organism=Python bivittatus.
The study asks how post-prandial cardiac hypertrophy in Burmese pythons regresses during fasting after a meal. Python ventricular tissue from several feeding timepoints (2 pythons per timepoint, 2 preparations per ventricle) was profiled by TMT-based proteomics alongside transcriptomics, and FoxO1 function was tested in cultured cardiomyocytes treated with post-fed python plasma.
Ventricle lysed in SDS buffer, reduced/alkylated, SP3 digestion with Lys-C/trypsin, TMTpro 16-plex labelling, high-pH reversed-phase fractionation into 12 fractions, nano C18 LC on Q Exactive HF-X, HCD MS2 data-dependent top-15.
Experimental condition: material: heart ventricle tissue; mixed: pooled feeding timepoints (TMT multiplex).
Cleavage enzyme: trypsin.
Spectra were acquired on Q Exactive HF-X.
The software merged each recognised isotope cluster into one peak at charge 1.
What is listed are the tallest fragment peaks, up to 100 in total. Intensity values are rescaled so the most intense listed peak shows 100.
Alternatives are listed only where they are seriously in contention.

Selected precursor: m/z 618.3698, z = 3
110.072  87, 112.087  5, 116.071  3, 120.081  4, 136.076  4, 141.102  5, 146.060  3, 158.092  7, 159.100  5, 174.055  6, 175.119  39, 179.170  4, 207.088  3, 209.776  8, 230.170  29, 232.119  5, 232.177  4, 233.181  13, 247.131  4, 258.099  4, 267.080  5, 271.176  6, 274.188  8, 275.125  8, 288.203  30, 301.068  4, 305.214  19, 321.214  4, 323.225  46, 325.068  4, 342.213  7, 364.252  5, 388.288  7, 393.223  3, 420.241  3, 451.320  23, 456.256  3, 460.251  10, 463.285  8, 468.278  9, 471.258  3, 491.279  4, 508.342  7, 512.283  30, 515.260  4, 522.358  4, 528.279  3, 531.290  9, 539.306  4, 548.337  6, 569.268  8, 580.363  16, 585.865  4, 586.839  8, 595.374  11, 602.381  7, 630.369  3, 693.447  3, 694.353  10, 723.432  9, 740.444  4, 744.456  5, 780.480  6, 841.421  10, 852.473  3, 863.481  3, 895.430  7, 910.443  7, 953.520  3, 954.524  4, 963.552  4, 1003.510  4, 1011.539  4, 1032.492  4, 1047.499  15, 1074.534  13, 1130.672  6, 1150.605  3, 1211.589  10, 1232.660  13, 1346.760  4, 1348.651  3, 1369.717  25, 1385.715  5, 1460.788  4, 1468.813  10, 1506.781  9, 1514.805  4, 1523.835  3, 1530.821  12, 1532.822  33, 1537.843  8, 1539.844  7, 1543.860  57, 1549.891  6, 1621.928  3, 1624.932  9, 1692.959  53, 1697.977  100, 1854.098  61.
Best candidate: [TMTpro]-YK[TMTpro]TEGASGK[TMTpro], probable, 90%
PTMs: a TMTpro tag on the N-terminus, a TMTpro tag on K2 and a TMTpro tag on K9
Theoretical neutral mass: 1852.0876 Da
Precursor mass error: -0.0 ppm
Cleavages seen: 7 of 8
Protein: Syntaxin-binding protein 3 (STXBP3, A0A9F2QZQ3)
Protein positions: 272-280
Protein's organism: Python bivittatus
Order not fixed by the main ion series: G5-A6
Labelled peaks: imm. Y (136.076); intact tag (305.214); y1 (451.320); b1 (468.278); y2 (508.342); y3 (595.374); y5 (723.432); y6 (852.473); y7 (953.520); b4 (1130.672)